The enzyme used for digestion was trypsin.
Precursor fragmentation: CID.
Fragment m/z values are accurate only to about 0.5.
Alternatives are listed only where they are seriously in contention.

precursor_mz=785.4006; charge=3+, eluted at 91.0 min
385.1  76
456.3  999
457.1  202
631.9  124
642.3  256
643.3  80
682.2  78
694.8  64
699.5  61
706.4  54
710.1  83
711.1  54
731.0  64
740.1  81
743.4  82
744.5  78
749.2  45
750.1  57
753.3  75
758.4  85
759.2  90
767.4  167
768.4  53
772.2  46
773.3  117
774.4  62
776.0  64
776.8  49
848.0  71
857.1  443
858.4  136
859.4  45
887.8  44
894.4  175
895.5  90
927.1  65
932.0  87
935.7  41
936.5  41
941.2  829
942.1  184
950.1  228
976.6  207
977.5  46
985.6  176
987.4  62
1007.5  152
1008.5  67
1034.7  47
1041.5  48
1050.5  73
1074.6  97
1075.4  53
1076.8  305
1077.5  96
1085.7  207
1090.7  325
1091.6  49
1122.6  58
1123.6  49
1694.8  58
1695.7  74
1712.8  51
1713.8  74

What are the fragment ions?
385.1,b4
456.3,y4
457.1,y4 iso1
631.9,b13-H2O++
642.3,y5
643.3,y5 iso1
731.0,y13++
740.1,b15-H2O++
743.4,y6
848.0,b17-H2O++
857.1,b17++
858.4,y7
859.4,y7 iso1
894.4,b9
895.5,b9 iso1
941.2,b18-H2O++
950.1,b18++
976.6,y18-H2O++
985.6,y18++
987.4,y8
1007.5,b10
1008.5,b10 iso1
1050.5,y19++
1074.6,y9
1076.8,y20-H2O++
1085.7,y20++
1090.7,b21++
1122.6,b11
1123.6,b11 iso1
1694.8,b17-H2O
1712.8,b17

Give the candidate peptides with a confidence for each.
ALAEPVEALLDSASEDTWPAIR (99%)

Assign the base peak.
m/z: 456.3 | Ion: y4 | Description: the last 4 residues (PAIR), charge 1+

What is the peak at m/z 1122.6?
The signal at m/z 1122.6 corresponds to b11, namely the first 11 residues (ALAEPVEALLD), charge 1+.